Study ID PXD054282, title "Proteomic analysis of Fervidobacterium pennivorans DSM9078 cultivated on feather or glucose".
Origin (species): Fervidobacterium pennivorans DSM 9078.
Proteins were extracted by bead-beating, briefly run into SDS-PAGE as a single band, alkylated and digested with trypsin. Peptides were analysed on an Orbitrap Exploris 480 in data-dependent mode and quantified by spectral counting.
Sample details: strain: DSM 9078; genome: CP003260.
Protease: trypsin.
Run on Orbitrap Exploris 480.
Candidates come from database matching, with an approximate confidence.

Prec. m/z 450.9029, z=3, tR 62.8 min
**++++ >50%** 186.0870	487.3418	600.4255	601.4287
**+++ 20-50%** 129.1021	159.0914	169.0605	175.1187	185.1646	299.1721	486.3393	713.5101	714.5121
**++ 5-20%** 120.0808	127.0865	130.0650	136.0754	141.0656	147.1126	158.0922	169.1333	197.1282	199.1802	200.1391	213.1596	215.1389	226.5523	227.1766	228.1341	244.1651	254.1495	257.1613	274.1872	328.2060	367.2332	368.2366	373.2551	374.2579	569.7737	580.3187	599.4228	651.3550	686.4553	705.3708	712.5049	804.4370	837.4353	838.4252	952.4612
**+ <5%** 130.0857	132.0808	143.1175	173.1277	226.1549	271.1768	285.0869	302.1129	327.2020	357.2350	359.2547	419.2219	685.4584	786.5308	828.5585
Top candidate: IVWDWANKYR, probability 0.99
Modifications: none; Chemical formula: C65H91N17O15; Calculated mass: 1349.6881 Da; Precursor error: -0.9 ppm; Explained intensity: 19%; Bond coverage: 6 of 9; Protein match: Valine--tRNA ligase (valS, H9UBI1); Measured neutral mass: 1349.687 Da; Stretches of unproven order: I1-V2, N7-Y9
Annotation: 185.1646 is a2, 175.1187 is y1, 159.0914 is W immonium, 136.0754 is Y immonium, 952.4612 is y7, 837.4353 is y6, 651.3550 is y5, 213.1596 is b2, 158.0922 is y1-NH3, 580.3187 is y4, 569.7737 is y8^2, 419.2219 is y6^2